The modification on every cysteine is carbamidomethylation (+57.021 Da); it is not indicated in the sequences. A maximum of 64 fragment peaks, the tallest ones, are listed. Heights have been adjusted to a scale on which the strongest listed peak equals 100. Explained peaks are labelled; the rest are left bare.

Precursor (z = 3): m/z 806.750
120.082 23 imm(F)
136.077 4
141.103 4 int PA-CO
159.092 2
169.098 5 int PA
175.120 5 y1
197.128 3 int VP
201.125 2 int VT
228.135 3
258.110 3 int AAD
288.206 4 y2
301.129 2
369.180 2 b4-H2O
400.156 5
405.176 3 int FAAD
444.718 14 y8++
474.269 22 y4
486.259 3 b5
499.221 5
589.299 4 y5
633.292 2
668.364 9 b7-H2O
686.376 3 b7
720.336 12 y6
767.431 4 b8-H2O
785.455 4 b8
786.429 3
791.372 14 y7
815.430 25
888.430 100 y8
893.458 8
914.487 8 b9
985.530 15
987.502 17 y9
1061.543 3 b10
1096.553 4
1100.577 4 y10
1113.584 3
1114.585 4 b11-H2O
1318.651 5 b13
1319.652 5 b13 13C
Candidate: LGSEVTVVEFAADIVPAMDGEIR
Chance of being right: 0.99
Also possible: none
Intensity explained: 78%
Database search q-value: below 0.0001
Neutral mass: 2417.228 Da
Residues whose order the peaks leave open: L1-V5, T6-V7, A11-D13, G20-E21

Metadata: Species: Arabidopsis thaliana. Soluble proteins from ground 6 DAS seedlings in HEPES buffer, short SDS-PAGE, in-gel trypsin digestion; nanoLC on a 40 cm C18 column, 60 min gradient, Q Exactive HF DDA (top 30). Proteins were proteolysed with trypsin.